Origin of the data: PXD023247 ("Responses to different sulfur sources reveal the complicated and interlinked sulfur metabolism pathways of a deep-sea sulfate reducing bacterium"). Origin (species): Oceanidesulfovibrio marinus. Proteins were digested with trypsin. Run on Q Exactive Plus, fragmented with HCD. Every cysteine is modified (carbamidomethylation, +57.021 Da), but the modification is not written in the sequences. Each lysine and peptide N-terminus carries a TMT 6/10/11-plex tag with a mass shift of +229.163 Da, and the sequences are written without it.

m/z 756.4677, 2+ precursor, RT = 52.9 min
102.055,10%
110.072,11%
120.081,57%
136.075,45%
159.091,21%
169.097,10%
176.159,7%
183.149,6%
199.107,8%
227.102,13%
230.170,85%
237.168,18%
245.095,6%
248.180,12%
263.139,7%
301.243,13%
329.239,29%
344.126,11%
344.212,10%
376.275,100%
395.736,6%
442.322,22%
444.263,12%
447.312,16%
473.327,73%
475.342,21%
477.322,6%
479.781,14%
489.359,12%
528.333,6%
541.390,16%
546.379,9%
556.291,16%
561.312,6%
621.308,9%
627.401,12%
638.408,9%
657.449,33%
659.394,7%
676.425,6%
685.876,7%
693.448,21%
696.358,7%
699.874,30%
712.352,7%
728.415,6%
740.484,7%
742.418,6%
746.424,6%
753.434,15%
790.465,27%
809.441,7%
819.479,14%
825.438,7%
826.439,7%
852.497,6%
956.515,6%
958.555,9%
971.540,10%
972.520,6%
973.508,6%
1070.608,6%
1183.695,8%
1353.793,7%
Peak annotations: [(376.275, "y1"), (489.359, "y2"), (546.379, "y3"), (693.448, "y4"), (971.540, "y6"), (1070.608, "y7"), (1183.695, "y8"), (329.239, "b1"), (442.322, "b2"), (541.390, "b3"), (819.479, "b5"), (676.425, "y4-NH3"), (790.465, "y5-H2O"), (395.736, "y5-H2O++"), (301.243, "a1"), (120.081, "immonium F"), (136.075, "immonium Y"), (230.170, "tag ion")]
Best hit: VLVYDFGIK
Estimated confidence: 0.99
Modifications: only the fixed ones; Share of listed intensity explained: 47%; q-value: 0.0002; Source protein: Carbamoyl phosphate synthase small chain (carA, A0ABX6NJC2); Protein positions: 197-205; Observed mass: 1510.921 Da; Residues whose order the peaks leave open: Y4-D5